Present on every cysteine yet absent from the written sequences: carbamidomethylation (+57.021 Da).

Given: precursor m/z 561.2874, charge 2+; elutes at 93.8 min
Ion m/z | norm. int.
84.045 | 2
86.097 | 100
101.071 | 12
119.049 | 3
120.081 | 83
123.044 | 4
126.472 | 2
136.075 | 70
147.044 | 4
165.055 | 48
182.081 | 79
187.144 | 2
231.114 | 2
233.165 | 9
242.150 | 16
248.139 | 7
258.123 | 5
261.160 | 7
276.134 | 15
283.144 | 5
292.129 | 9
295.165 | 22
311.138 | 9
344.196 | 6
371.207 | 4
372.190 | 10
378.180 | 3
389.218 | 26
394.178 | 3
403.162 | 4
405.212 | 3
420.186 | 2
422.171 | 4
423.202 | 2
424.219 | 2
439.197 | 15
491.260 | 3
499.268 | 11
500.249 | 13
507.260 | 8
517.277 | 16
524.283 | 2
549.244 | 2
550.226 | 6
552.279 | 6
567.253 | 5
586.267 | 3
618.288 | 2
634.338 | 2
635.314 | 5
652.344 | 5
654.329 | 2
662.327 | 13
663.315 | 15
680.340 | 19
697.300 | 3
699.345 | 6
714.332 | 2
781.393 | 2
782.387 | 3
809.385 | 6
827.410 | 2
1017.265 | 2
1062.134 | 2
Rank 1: QFIQYFLY
Conf.: very strong
Modified residues: none; Error: +0.8 ppm; Explained intensity: 80%; From protein: Mitogen-activated protein kinase (SMACR_09127, A0A8S8ZEY7); Taxon: Sordaria macrospora; Termini: one end was not made by the enzyme; Stretches of unproven order: Q1-F2
Peak assignments: 84.05 [imm(Q-NH3)], 86.10 [imm(L/I)], 101.07 [a1], 120.08 [imm(F)], 136.08 [imm(Y)], 182.08 [y1], 233.17 [FI-CO internal], 242.15 [IQ internal], 248.14 [a2], 258.12 [b2-H2O], 261.16 [FI internal], 276.13 [b2], 283.14 [YF-CO internal], 292.13 [QY internal], 295.17 [y2], 311.14 [YF internal], 371.21 [b3-H2O], 372.19 [b3-NH3], 389.22 [b3], 405.21 [IQY internal], 439.20 [QYF internal], 499.27 [b4-H2O], 500.25 [b4-NH3], 517.28 [b4], 552.28 [p-H2O 2+], 652.34 [a5], 662.33 [b5-H2O], 663.32 [b5-NH3], 680.34 [b5], 827.41 [b6]

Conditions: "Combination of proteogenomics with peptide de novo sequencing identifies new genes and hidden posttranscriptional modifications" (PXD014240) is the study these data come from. The origin of the sample is Sordaria macrospora. Conditions of this sample: strain: R19027 (wild type); genotype: wild type; genome: PRJNA391581; material: mycelium; time: 7 days; medium: BMM liquid medium; method: trypsin digestion, pH 8. Digestion enzyme: trypsin.